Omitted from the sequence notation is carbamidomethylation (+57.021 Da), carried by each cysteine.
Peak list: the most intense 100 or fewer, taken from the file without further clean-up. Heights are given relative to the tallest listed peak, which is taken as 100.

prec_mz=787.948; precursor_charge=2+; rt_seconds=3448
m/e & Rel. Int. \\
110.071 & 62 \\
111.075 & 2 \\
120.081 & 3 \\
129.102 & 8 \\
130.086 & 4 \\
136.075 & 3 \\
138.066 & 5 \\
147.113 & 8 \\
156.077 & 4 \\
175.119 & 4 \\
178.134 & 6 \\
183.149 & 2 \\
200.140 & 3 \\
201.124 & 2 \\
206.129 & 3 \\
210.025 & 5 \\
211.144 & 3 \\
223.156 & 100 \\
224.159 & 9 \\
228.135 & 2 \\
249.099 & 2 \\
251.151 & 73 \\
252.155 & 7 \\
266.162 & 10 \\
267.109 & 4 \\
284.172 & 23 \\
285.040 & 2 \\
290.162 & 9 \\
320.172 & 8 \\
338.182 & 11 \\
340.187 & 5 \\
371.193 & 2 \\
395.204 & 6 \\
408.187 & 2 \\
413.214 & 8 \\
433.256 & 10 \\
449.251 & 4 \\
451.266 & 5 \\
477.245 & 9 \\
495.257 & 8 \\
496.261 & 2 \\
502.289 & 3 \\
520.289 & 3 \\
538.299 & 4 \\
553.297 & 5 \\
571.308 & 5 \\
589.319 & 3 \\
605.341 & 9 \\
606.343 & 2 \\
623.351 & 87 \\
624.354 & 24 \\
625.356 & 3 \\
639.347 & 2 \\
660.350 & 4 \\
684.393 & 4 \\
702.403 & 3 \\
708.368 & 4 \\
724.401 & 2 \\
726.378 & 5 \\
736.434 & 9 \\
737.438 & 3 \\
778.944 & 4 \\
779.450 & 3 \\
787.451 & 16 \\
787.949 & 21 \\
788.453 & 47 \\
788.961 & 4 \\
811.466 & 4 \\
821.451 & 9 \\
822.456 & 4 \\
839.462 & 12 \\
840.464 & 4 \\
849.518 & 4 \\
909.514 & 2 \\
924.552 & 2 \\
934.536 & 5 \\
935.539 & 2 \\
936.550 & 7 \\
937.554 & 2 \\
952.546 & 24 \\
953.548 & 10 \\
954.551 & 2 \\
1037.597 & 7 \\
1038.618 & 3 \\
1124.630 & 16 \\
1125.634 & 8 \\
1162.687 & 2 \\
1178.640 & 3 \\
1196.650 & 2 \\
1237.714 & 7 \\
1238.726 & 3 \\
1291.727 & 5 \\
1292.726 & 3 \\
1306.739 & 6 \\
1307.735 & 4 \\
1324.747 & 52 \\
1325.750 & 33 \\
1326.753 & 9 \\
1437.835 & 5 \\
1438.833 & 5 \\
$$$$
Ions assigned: 147.11 y1 +K; 284.17 y2 +H; 413.21 y3 +E; 623.35 y5 +PI; 736.43 y6 +I; 849.52 y7 +L; 936.55 y8 +S; 1037.60 y9 +T; 1124.63 y10 +S; 1237.71 y11 +I; 1324.75 y12 +S; 1437.84 y13 +I; 251.15 b2 +HI; 338.18 b3 +S; 451.27 b4 +I; 538.30 b5 +S; 639.35 b6 +T; 726.38 b7 +S; 839.46 b8 +L; 952.55 b9 +I; 1162.69 b11 +PI; 1291.73 b12 +E; 129.10 y1-H2O; 130.09 y1-NH3; 266.16 y2-H2O; 395.20 y3-H2O; 605.34 y5-H2O; 1306.74 y12-H2O; 320.17 b3-H2O; 433.26 b4-H2O; 520.29 b5-H2O; 708.37 b7-H2O; 821.45 b8-H2O; 934.54 b9-H2O; 223.16 a2; 811.47 a8; 924.55 a9; 778.94 precursor-H2O²⁺; 787.95 precursor²⁺; 183.15 internal IP-CO; 201.12 internal IS; 211.14 internal IP; 249.10 internal EH-H2O; 267.11 internal EH; 340.19 internal PIE; 477.25 internal PIEH; 110.07 Imm-H; 111.08 Imm-H+i; 224.16 a2+i; 252.16 b2+i; 606.34 y5-H2O+i; 624.35 y5+i; 625.36 y5+2i; 737.44 y6+i; 779.45 precursor-H2O²⁺+i; 822.46 b8-H2O+i; 840.46 b8+i; 935.54 b9-H2O+i; 937.55 y8+i; 953.55 b9+i; 954.55 b9+2i; 1125.63 y10+i; 1238.73 y11+i; 1292.73 b12+i; 1307.74 y12-H2O+i; 1325.75 y12+i; 1326.75 y12+2i; 1438.83 y13+i
Proposed peptide: HISISTSLIPIEHK, probability 99%
Mods: none; Calculated mass: 1573.8828 Da; Intensity explained: 83%; Bond coverage: 12 of 13; From protein: Elongation factor G (GQ588_08695, A0A857DHC2); Residues: 59-72

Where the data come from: Sample source (organism): Dehalobacter restrictus. Protease for the digest: trypsin. Measured on Orbitrap Exploris 480 (HCD).